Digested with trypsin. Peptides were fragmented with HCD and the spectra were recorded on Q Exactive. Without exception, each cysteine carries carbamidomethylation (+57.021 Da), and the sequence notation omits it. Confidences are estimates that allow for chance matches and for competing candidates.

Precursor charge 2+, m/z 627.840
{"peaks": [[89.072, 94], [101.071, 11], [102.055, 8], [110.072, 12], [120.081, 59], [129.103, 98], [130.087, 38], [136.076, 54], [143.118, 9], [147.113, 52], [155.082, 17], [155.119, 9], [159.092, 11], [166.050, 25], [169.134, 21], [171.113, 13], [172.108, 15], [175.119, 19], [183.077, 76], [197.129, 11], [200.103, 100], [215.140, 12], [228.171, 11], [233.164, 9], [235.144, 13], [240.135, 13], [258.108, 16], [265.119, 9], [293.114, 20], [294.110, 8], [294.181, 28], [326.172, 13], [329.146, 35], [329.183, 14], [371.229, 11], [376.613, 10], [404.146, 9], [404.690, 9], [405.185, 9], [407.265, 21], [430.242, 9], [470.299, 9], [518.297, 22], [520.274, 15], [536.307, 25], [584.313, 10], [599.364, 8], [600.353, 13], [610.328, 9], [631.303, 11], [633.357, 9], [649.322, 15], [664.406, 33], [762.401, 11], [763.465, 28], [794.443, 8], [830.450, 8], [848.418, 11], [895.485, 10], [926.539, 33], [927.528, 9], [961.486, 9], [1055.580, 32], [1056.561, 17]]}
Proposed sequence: AQEYVKELFK - confident, 99%
Modified residues: none | Elemental formula: C59H91N13O17 | Backbone bonds with an ion: 8 of 9 | Neutral mass: 1253.665 Da
Peak labels: 200.103 (b2) | 129.103 (y1-H2O) | 183.077 (b2-NH3) | 120.081 (immonium F) | 136.076 (immonium Y) | 147.113 (y1) | 130.087 (y1-NH3) | 329.146 (b3) | 926.539 (y7) | 664.406 (y5) | 1055.580 (y8) | 294.181 (y2) | 763.465 (y6) | 536.307 (y4) | 518.297 (y4-H2O) | 407.265 (y3) | 293.114 (internal EY) | 258.108 (internal QE) | 172.108 (a2) | 520.274 (internal EYVK) | 101.071 (immonium Q) | 848.418 (b7) | 371.229 (internal KEL) | 228.171 (internal VK) | 265.119 (internal EY-CO) | 961.486 (b8) | 470.299 (internal VKEL) | 102.055 (immonium E)